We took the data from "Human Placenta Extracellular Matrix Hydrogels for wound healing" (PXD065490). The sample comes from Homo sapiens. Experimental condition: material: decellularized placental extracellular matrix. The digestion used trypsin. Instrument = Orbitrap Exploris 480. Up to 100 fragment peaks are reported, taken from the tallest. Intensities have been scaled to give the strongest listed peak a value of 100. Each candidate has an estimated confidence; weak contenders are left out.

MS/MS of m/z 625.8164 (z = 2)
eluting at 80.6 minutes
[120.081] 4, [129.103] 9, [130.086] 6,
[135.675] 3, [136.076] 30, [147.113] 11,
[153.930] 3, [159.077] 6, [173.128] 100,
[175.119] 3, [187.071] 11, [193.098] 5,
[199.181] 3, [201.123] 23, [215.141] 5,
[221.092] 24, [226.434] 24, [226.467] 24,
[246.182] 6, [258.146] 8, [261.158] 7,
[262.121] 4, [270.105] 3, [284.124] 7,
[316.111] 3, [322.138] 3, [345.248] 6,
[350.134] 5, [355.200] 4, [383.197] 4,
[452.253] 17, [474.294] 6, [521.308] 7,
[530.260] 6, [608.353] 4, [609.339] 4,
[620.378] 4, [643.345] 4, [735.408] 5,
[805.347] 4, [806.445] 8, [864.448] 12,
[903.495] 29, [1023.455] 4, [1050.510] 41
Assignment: SLGEENFEVVK
Conf.: 99%
Elemental formula: C55H87N13O20
Monoisotopic mass: 1249.6190 Da
Intensity explained: 50%
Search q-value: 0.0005
From protein: Matrilin-2 (MATN2, O00339)
Organism: Homo sapiens
Order taken from the database: S1-L2, N6-F7
Assigned peaks:
mz,ion
120.08,immonium F
129.10,y1-H2O
130.09,y1-NH3
147.11,y1
159.08,GE-CO internal
173.13,a2
187.07,GE internal
201.12,b2
246.18,y2
258.15,b3
262.12,NF internal
345.25,y3
474.29,y4
735.41,y6
864.45,y7
1050.51,y9
Another precursor seems to contribute: YGEPGEVFINK (2+), giving b2 221.09, y2 261.16, b3 350.13, y4 521.31, y5 620.38, y7 806.45, y8 903.50